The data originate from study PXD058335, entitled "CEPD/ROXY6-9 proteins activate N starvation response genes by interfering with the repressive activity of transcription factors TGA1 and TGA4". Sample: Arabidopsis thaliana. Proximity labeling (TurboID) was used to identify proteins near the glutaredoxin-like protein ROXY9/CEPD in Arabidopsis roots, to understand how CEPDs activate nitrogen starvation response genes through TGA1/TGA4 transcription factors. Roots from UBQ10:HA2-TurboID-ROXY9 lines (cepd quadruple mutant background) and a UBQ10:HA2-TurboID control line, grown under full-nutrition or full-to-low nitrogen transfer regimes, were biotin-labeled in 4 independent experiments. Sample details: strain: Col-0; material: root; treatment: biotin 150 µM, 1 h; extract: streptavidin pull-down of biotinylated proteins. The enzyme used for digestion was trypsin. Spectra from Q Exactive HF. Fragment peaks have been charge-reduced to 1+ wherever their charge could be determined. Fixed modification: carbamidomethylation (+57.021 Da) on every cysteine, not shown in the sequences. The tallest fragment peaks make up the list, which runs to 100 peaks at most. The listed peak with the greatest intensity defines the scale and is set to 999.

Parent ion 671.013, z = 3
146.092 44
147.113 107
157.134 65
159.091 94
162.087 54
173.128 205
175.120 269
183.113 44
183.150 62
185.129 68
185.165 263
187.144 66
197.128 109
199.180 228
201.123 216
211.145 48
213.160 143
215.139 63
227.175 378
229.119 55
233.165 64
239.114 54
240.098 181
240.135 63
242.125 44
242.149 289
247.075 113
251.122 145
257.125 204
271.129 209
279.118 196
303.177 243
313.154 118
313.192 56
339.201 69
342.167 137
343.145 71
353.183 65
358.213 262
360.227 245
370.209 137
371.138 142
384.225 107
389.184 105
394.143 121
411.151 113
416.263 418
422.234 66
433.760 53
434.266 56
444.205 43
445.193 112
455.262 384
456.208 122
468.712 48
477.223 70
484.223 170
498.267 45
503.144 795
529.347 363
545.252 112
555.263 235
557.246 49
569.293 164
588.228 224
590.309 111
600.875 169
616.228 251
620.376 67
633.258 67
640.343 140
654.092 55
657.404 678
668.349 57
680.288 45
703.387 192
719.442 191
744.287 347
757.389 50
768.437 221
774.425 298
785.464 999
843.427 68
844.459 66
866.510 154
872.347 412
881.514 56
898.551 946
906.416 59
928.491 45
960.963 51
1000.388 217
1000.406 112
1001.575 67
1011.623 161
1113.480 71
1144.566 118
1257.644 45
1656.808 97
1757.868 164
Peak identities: y1 +R 175.120, y2 +Q 303.177, y3 +I 416.263, y4 +L 529.347, y5 +Q 657.404, y6 +Q 785.464, y7 +L 898.551, y8 +I 1011.623, b4 503.144, b5 +L 616.228, b6 +Q 744.287, b7 +Q 872.347, b8 +Q 1000.406, b9 +I 1113.480, y6-NH3 768.437, y7-NH3 881.514, b6-CH4SO 680.288, internal LQQ 370.209, internal M(ox)LQ 389.184, internal LQQQ 498.267
Putative IDs:
- (pyro)-QEDM(ox)LQQQILQQLIQR - 99%
Formula: C85H143N25O29S
Calculated monoisotopic mass: 2010.0204 Da
Share of listed intensity explained: 40%
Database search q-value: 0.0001
Stretches of unproven order: Q1-M4